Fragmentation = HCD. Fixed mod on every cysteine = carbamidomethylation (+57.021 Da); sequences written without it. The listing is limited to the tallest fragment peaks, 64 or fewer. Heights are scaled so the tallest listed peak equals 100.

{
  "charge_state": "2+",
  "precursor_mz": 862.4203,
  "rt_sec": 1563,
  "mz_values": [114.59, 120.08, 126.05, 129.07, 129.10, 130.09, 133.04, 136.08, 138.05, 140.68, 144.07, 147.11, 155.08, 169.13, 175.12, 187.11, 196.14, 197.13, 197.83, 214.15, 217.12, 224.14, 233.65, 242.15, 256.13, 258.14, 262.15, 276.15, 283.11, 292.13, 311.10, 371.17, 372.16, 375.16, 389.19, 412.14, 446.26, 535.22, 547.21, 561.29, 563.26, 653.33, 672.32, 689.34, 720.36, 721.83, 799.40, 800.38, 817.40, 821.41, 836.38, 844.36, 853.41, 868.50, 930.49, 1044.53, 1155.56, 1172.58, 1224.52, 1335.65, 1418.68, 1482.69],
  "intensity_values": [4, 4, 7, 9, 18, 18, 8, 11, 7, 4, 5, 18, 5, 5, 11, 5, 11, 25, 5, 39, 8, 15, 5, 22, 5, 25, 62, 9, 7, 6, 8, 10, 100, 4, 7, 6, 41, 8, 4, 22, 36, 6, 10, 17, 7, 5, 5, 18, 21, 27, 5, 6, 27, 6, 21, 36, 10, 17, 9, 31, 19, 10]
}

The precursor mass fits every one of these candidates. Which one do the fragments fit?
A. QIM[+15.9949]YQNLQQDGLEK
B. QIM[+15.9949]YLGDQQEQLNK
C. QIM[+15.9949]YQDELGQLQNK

A, peptide QIM[+15.9949]YQNLQQDGLEK. b and y ions that find a matching peak: 13 for A, 6 for B and 7 for C.

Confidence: near certain, 99%
Assignments: [(129.10, "y1-H2O"), (130.09, "y1-NH3"), (136.08, "imm(Y)"), (147.11, "y1"), (214.15, "a2"), (224.14, "b2-H2O"), (242.15, "b2"), (258.14, "y2-H2O"), (276.15, "y2"), (283.11, "internal M[+15.9949]Y-CO"), (292.13, "internal YQ"), (311.10, "internal M[+15.9949]Y"), (371.17, "b3-H2O"), (372.16, "b3-NH3"), (389.19, "b3"), (446.26, "y4"), (535.22, "b4-NH3"), (561.29, "y5"), (672.32, "y6-NH3"), (689.34, "y6"), (799.40, "y7-H2O"), (800.38, "y7-NH3"), (817.40, "y7"), (853.41, "precursor-H2O++"), (930.49, "y8"), (1044.53, "y9"), (1155.56, "y10-NH3"), (1172.58, "y10"), (1335.65, "y11"), (1482.69, "y12")]